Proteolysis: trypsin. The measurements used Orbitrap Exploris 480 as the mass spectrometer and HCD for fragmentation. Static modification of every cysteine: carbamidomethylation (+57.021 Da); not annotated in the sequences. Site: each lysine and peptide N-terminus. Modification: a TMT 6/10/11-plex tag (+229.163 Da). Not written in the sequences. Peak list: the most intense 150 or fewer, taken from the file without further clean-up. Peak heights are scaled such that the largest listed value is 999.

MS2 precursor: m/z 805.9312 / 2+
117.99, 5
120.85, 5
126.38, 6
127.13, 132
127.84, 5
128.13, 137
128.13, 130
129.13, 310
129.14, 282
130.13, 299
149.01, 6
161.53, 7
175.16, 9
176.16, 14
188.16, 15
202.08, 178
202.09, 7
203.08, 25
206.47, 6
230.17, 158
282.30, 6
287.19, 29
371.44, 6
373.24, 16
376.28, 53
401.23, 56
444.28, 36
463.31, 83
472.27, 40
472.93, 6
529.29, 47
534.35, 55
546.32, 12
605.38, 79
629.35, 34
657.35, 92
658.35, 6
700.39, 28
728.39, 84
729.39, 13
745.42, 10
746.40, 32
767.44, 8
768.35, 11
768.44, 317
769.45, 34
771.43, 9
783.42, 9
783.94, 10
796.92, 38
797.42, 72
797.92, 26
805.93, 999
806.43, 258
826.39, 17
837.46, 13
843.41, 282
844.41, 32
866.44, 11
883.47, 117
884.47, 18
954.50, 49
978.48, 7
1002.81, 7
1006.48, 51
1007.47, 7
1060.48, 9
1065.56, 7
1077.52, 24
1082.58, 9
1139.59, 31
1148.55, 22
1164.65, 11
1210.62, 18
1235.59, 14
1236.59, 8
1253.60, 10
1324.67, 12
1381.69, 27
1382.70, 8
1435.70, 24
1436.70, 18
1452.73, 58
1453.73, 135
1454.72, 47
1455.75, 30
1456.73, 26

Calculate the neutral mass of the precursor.
The calculation (m/z − 1.00728) × 2 returns 1609.848 Da.

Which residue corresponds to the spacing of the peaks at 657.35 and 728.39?
A gap of 71.04 fits alanine (A), residue mass 71.04.

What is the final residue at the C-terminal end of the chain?
Lysine, i.e. K.

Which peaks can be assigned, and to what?
805.93 p^2, 768.44 y5, 129.13 reporter ion, 130.13 reporter ion, 129.14 reporter ion, 843.41 b7, 806.43 p^2+i, 230.17 tag ion, 128.13 reporter ion, 127.13 reporter ion, 128.13 reporter ion, 883.47 y6, 657.35 b5, 728.39 b6, 463.31 y2, 605.38 y4, 797.42 p-NH3^2, 401.23 b2, 534.35 y3, 376.28 y1, 1006.48 b8, 954.50 y7, 529.29 b4, 472.27 b3, 796.92 p-H2O^2, 444.28 a3, 629.35 a5, 769.45 y5+i, 844.41 b7+i, 1139.59 y9, 287.19 b1, 700.39 a6, 797.92 p-NH3^2+i, 1077.52 b9, 1148.55 b10, 1210.62 y10, 884.47 y6+i, 826.39 b7-NH3, 373.24 a2, 1235.59 b11, 729.39 b6+i, 1324.67 y11, 866.44 y6-NH3, 1060.48 b9-NH3, 1082.58 y8, 1236.59 b11+i, 1007.47 b8+i, 978.48 a8, 658.35 b5+i

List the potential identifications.
GNAGQAN[Deamidated]YAASK, probability 99%

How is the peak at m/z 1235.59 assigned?
m/z 1235.59 is identified as b11, representing the first 11 residues (GNAGQANYAAS), charge 1+.

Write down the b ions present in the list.
b1, b2, b3, b4, b5, b6, b7, b8, b9, b10 and b11.

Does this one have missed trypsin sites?
Zero.

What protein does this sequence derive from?
3-oxoacyl-[acyl-carrier-protein] reductase (fabG, A0A1Z3W666, Chryseobacterium indologenes), residues 148 to 159; it is shared, with other genes numbering 2.